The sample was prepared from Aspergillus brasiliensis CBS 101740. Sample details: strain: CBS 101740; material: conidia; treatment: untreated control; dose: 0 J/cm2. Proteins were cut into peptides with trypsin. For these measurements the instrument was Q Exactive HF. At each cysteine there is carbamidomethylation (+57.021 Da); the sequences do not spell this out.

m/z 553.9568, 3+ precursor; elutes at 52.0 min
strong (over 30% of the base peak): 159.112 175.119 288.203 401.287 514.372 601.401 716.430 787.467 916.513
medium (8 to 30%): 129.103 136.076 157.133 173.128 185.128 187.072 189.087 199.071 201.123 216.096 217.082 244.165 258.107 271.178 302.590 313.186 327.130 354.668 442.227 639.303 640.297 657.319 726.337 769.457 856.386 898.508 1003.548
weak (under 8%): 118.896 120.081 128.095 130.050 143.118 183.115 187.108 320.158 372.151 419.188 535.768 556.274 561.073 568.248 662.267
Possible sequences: {"LAQENTSEADSLLLR": 0.99}
Mods: none
Monoisotopic mass: 1658.8475 Da
Precursor mass error: +0.6 ppm
Share of listed intensity explained: 79%
Bonds covered: 13 of 14
Organism: Aspergillus brasiliensis
Fragment ions:
157.133	a2
173.128	internal SL-CO
175.119	y1
183.115	internal SL-H2O
185.128	b2
187.072	internal AD
189.087	internal TS
199.071	internal SE-H2O
201.123	internal SL
216.096	internal NT
217.082	internal SE
258.107	internal QE
271.178	y2-NH3
288.203	y2
313.186	b3
372.151	internal QEN
401.287	y3
442.227	b4
514.372	y4
556.274	b5
601.401	y5
639.303	b6-H2O
640.297	b6-NH3
657.319	b6
716.430	y6
726.337	b7-H2O
769.457	y7-H2O
787.467	y7
898.508	y8-H2O
916.513	y8
1003.548	y9